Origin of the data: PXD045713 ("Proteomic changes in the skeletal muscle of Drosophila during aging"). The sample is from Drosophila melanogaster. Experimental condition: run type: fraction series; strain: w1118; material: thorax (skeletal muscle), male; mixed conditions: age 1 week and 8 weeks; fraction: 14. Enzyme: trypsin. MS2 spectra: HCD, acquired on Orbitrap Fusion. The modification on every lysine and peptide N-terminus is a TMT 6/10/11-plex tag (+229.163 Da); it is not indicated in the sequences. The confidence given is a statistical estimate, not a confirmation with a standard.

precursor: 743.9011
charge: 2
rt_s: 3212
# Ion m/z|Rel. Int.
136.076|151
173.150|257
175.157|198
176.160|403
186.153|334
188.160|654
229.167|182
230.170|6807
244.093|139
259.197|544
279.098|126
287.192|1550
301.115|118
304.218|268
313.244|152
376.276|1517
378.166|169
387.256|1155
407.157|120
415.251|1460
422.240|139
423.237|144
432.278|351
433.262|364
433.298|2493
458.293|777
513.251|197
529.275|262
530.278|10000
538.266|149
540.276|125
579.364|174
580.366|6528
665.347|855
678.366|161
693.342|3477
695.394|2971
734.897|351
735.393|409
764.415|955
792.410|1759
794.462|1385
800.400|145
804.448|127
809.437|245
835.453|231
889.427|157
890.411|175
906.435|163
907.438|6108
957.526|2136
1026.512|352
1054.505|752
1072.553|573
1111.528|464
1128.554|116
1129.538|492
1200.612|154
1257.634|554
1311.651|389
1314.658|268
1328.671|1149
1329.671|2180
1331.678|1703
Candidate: GQDYVDFGK
How sure: firm
Competing matches: none found
Molecular formula: C62[13C]8H105N13[15N]2O20 | Error: +0.5 ppm | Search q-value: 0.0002 | From protein: GEO11412p1 (Dmel\CG15201, Q9VZ24) | Protein positions: 59-67 | Organism: Drosophila melanogaster | Precursor neutral mass: 1485.788 Da | Stretches of unproven order: none
Assigned peaks:
* 136.08 = immonium Y
* 230.17 = intact tag
* 244.09 = QD internal
* 259.20 = a1
* 279.10 = DY internal
* 287.19 = b1
* 376.28 = y1
* 378.17 = DYV internal
* 387.26 = a2
* 407.16 = QDY internal
* 415.25 = b2
* 433.30 = y2
* 513.25 = b3-NH3
* 530.28 = b3
* 580.37 = y3
* 665.35 = a4
* 678.37 = y4-NH3
* 693.34 = b4
* 695.39 = y4
* 734.90 = precursor-H2O++
* 735.39 = precursor-NH3++
* 764.42 = a5
* 792.41 = b5
* 794.46 = y5
* 889.43 = b6-H2O
* 890.41 = b6-NH3
* 907.44 = b6
* 957.53 = y6
* 1026.51 = a7
* 1054.51 = b7
* 1072.55 = y7
* 1111.53 = b8
* 1200.61 = y8